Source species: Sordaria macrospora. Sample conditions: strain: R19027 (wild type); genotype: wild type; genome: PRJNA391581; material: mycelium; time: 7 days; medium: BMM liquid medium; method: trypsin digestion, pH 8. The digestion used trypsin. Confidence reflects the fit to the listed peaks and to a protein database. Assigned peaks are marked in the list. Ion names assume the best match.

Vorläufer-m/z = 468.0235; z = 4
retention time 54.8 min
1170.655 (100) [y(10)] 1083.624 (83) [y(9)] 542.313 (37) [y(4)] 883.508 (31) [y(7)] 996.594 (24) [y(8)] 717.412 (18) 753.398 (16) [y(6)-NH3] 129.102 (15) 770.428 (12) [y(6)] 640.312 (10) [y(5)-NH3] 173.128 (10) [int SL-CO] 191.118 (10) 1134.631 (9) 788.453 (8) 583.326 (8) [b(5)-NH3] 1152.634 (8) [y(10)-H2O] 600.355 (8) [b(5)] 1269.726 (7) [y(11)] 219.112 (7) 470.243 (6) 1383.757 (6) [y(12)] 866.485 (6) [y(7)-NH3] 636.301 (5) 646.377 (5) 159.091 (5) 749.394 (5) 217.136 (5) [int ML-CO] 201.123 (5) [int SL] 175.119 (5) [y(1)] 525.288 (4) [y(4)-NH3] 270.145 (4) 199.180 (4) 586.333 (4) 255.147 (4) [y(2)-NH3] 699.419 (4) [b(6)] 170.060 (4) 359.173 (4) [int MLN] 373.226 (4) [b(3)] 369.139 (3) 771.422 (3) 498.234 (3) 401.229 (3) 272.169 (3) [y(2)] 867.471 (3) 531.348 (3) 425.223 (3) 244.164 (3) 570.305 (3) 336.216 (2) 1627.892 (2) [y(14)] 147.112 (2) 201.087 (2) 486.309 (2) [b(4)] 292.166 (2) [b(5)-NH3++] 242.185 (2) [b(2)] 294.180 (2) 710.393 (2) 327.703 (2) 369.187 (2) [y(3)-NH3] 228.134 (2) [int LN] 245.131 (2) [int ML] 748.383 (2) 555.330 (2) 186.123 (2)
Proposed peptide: LKMLNVSSLIIDRNPR
Estimated confidence: very high
Calculated monoisotopic mass: 1868.0666 Da
Precursor error: -0.9 ppm
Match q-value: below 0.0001
Protein: FAD/NAD(P)-binding domain-containing protein (SMACR_05687, A0A8S8ZW16)
Position in protein: 238-253
Taxon: Sordaria macrospora